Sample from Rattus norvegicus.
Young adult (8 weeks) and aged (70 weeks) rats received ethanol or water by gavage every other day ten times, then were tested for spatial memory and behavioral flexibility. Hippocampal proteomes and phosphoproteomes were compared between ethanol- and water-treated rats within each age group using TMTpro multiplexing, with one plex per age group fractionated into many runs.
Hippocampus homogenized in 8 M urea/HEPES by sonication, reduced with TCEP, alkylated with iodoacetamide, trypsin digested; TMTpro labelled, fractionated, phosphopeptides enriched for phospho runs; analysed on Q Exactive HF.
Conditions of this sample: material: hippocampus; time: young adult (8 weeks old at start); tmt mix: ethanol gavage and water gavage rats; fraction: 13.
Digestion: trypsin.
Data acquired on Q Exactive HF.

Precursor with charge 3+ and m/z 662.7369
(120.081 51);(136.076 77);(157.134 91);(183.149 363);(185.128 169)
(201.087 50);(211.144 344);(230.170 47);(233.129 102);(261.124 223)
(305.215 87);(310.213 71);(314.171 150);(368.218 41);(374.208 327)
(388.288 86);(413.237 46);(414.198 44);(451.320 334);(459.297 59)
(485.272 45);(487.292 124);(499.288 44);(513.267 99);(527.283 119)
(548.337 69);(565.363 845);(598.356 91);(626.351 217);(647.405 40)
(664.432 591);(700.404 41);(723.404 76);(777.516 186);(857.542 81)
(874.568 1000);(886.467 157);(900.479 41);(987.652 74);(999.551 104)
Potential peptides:
1. IAEVGGVPYLLPLVNK[+304.2071] (99%)
Modifications: a TMTpro tag on K16; Formula: C88[13C]7H157N19[15N]2O24; Calculated mass: 1985.1886 Da; Precursor error: +0.1 ppm; Intensity explained: 92%; Measured neutral mass: 1985.189 Da; Residues whose order the peaks leave open: I1-A2
Peaks accounted for: 136.076 (imm Y) | 157.134 (a2) | 183.149 (LP-CO internal) | 185.128 (b2) | 201.087 (AE internal) | 211.144 (LP internal) | 233.129 (PY-CO internal) | 261.124 (PY internal) | 305.215 (cleaved tag) | 310.213 (PLV internal) | 314.171 (b3) | 374.208 (PYL internal) | 413.237 (b4) | 451.320 (y1) | 487.292 (PYLL internal) | 499.288 (a6) | 527.283 (b6) | 548.337 (y2-NH3) | 565.363 (y2) | 598.356 (a7) | 626.351 (b7) | 647.405 (y3-NH3) | 664.432 (y3) | 723.404 (b8) | 777.516 (y4) | 857.542 (y5-NH3) | 874.568 (y5) | 886.467 (b9) | 987.652 (y6) | 999.551 (b10)